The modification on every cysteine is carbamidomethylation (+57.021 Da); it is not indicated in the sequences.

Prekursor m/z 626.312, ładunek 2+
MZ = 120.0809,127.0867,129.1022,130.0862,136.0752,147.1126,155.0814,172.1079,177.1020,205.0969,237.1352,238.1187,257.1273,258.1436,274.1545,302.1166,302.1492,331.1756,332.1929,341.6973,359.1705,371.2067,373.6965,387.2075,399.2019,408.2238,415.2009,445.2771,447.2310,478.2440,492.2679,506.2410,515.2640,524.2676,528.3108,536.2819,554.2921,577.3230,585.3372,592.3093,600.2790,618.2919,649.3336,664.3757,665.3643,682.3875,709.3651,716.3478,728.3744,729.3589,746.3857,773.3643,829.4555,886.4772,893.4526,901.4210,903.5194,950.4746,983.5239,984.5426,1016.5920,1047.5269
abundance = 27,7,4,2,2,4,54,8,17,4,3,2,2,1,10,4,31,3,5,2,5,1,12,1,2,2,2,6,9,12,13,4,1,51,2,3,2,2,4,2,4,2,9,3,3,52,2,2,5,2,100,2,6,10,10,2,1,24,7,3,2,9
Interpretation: GFPGFPGM[+15.9949]LGQK
Confidence: 0.99
Mods: oxidation on M8 | Theoretical neutral mass: 1250.6118 Da | Explained intensity: 90% | Bonds covered: 9 of 11 | From protein: Acetylcholinesterase collagenic tail peptide (COLQ, Q9Y215) | Position in protein: 201-212 | Residues whose order the peaks leave open: G1-F2, G10-Q11
Fragment ions:
| m/z | ion |
|---|---|
| 120.08 | Imm-F |
| 127.09 | PG-CO internal |
| 129.10 | y1-H2O |
| 130.09 | y1-NH3 |
| 147.11 | y1 |
| 155.08 | PG internal |
| 177.10 | a2 |
| 205.10 | b2 |
| 258.14 | y2-NH3 |
| 274.15 | a3 |
| 302.12 | PGM[+15.9949] internal |
| 302.15 | b3 |
| 331.18 | a4 |
| 332.19 | y3 |
| 341.70 | y7-CH4SO++ |
| 359.17 | b4 |
| 373.70 | y7++ |
| 399.20 | PGFP internal |
| 415.20 | PGM[+15.9949]L internal |
| 445.28 | y4 |
| 447.23 | y8++ |
| 478.24 | a5 |
| 492.27 | y10-CH4SO++ |
| 506.24 | b5 |
| 524.27 | y10++ |
| 528.31 | y5-CH4SO |
| 585.34 | y6-CH4SO |
| 592.31 | y5 |
| 600.28 | PGM[+15.9949]LGQ internal |
| 649.33 | y6 |
| 682.39 | y7-CH4SO |
| 729.36 | y7-NH3 |
| 746.39 | y7 |
| 829.46 | y8-CH4SO |
| 886.48 | y9-CH4SO |
| 893.45 | y8 |
| 950.47 | y9 |
| 983.52 | y10-CH4SO |
| 1047.53 | y10 |

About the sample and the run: The material is from Homo sapiens. The peptides result from digestion with trypsin. Fragmented by HCD.